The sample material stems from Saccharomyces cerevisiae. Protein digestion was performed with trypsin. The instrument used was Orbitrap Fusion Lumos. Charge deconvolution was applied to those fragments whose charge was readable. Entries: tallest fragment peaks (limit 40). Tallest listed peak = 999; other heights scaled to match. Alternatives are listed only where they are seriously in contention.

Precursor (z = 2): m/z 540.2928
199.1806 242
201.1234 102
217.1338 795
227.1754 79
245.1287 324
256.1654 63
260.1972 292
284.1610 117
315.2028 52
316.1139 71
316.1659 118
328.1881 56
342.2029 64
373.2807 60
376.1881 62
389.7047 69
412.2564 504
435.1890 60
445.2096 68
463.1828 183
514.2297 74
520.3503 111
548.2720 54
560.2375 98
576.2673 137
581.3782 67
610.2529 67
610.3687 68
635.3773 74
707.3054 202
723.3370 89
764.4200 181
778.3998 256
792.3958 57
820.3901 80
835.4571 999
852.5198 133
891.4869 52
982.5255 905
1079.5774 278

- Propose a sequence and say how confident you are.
  1. PFAEDFILK (0.99)

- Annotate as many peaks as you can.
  [(199.1806, "int IL-CO"), (217.1338, "a2"), (227.1754, "int IL"), (245.1287, "b2"), (260.1972, "y2"), (316.1139, "int AED"), (316.1659, "b3"), (373.2807, "y3"), (376.1881, "int DFI"), (445.2096, "b4"), (463.1828, "int FAED"), (520.3503, "y4"), (560.2375, "b5"), (635.3773, "y5"), (707.3054, "b6"), (764.4200, "y6"), (792.3958, "a7"), (820.3901, "b7"), (835.4571, "y7"), (982.5255, "y8"), (1079.5774, "p")]

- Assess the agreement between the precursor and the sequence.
  Compared with the calculated m/z (540.2922), the error amounts to +1.1 ppm.